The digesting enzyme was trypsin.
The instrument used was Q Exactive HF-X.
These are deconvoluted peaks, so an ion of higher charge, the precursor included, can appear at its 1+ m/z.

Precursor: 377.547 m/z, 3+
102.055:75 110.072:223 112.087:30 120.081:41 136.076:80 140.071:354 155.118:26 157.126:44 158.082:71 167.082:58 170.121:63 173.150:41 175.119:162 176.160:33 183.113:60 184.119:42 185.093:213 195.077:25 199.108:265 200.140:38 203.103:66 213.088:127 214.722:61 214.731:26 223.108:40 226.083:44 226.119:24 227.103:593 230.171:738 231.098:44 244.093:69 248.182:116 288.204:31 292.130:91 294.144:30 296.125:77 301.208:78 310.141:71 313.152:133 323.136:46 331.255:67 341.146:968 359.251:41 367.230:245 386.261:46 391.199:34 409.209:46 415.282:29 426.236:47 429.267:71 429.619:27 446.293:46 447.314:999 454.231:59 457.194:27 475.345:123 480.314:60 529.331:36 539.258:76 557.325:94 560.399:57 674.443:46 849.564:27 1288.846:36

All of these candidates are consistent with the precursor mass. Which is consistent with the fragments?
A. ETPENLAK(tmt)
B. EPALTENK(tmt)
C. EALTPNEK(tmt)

Option A: ETPENLAK(tmt).

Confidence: 0.98
Labelled peaks:
  447.314 y2
  341.146 int(PEN)
  230.171 intact tag
  213.088 b2-H2O
  102.055 a1
  310.141 b3-H2O
  203.103 a2
  454.231 int(PENL)
  560.399 y3
  323.136 int(PEN-H2O)
  674.443 y4
  231.098 b2
  359.251 y1-NH3
  457.194 b4